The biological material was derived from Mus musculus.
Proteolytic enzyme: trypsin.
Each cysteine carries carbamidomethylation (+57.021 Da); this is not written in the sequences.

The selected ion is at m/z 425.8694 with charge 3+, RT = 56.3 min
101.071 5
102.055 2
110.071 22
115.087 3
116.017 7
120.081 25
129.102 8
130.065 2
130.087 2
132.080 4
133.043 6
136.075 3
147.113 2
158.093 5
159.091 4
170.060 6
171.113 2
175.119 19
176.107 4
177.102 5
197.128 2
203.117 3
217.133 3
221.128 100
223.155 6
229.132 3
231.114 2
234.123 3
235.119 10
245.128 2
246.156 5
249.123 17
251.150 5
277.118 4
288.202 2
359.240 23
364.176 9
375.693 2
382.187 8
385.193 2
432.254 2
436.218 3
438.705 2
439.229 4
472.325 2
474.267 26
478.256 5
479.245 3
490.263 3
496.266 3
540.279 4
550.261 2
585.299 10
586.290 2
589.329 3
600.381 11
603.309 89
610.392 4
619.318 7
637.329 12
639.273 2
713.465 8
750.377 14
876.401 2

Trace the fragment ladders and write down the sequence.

Precursor: m/z 425.8694; charge: 3+; neutral mass: 1274.586 Da.

From the C-terminus, the y series, with water plus one proton (19.018) as its origin:
y1 175.119: +156.101 = R
y3 439.229: +264.110 = maybe T + Y; order not shown
y4 540.279: +101.050 = T
y5 637.329: +97.050 = P
Last y -> MH+ (whole peptide): 638.26 = a gap, not read here

b fragments, read from the N-terminus, starting with one proton (1.007):
b2 235.119: +234.112 = maybe A + Y, or F + S, or H + P; order not shown
b3 382.187: +147.068 = F
b4 479.245: +97.058 = P
b5 639.273: +160.028 = C(+57.02)

That gives (234.112 Da)FPCPT(264.110 Da)R; these steps do not settle the rest.

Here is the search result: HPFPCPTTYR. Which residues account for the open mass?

234.112 = HP (calculated 234.112)
264.110 = TY (calculated 264.111)
Peptide mass: 1274.587 Da (calculated).

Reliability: confident, 99%
Interpreted peaks:
- 110.07: imm(H)
- 120.08: imm(F)
- 133.04: imm(C(cam))
- 136.08: imm(Y)
- 158.09: y1-NH3
- 175.12: y1
- 235.12: b2
- 364.18: b3-H2O
- 382.19: b3
- 438.71: y7-H2O²⁺
- 439.23: y3
- 479.25: b4
- 540.28: y4
- 619.32: y5-H2O
- 637.33: y5
- 639.27: b5
- 876.40: y7-H2O
Probable co-eluting peptide: TFEDIAR, charge 2, m/z 426.22; its peaks: y2 246.16, b2 249.12, y3 359.24, y4 474.27, y5 603.31, y6 750.38